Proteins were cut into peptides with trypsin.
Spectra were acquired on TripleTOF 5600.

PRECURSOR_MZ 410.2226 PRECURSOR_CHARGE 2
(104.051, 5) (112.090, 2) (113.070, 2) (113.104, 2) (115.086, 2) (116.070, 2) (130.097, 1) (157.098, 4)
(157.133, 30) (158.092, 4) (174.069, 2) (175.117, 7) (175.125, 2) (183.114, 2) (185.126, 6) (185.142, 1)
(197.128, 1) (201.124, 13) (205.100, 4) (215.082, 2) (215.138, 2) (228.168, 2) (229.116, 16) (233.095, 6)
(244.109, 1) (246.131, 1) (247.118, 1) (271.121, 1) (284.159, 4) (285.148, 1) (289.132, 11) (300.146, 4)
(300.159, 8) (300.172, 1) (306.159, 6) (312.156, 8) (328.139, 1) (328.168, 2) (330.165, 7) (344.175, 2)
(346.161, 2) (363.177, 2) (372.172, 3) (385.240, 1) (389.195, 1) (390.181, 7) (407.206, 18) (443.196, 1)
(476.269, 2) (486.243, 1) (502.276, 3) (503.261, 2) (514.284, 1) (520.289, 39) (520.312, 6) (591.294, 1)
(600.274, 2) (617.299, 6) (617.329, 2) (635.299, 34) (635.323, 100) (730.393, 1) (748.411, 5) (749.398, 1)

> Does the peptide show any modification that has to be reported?
None to report.

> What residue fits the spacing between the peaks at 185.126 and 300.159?
Observed 115.033, residue mass 115.027, matched to aspartate (D).

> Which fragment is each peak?
635.323 = y5, 520.289 = y4, 157.133 = a2, 407.206 = y3, 229.116 = int. LD, 201.124 = int. LD-CO, 289.132 = y2-NH3, 312.156 = int. DLT-H2O, 300.159 = b3, 390.181 = y3-NH3, 330.165 = int. DLT, 175.117 = y1, 306.159 = y2, 233.095 = int. TM, 617.299 = y5-H2O, 185.126 = b2, 104.051 = immonium M, 748.411 = y6, 158.092 = y1-NH3, 205.100 = int. TM-CO, 502.276 = y4-H2O, 215.138 = int. LT, 503.261 = y4-NH3, 197.128 = int. LT-H2O, 389.195 = y3-H2O, 730.393 = y6-H2O, 514.284 = b5

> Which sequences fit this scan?
1) ALDLTMR | secure